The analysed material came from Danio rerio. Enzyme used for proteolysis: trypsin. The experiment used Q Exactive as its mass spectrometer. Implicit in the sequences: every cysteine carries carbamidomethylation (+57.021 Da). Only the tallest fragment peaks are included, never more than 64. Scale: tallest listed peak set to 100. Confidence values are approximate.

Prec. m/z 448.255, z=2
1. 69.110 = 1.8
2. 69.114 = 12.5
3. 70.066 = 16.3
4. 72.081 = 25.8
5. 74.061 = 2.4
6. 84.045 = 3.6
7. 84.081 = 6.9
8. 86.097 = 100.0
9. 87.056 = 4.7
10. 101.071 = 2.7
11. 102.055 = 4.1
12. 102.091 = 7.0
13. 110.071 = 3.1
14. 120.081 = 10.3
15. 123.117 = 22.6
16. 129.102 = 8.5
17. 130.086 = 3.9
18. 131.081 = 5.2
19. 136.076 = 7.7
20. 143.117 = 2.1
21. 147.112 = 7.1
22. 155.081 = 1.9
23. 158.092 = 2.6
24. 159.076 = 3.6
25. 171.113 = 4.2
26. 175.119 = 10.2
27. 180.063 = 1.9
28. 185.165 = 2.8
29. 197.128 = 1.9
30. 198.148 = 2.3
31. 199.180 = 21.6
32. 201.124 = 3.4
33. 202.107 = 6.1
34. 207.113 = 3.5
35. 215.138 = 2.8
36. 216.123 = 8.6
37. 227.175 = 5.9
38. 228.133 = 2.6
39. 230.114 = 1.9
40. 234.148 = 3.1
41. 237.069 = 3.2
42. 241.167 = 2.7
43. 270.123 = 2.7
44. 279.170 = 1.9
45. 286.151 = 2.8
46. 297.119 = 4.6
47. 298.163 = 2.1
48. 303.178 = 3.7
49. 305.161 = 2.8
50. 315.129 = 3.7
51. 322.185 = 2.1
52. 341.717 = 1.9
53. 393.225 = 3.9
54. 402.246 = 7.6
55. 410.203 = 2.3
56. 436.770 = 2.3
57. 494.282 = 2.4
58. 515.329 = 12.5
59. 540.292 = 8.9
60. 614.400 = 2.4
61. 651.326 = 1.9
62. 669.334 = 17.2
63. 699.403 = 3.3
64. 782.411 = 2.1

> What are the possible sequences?
- LLEFAFR (confidence 99%)

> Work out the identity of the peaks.
175.12 (y1) | 322.19 (y2) | 393.23 (y3) | 540.29 (y4) | 669.33 (y5) | 782.41 (y6) | 227.18 (b2) | 158.09 (y1-17) | 305.16 (y2-17) | 651.33 (y5-18) | 199.18 (a2) | 84.05 (immonium E-18) | 86.10 (immonium L/I) | 102.06 (immonium E) | 120.08 (immonium F)
Probable co-eluting peptide: EANLLNAVIVQR [z=3] - 303.18 (y2) | 315.13 (b3) | 402.25 (y3) | 515.33 (y4) | 614.40 (y5)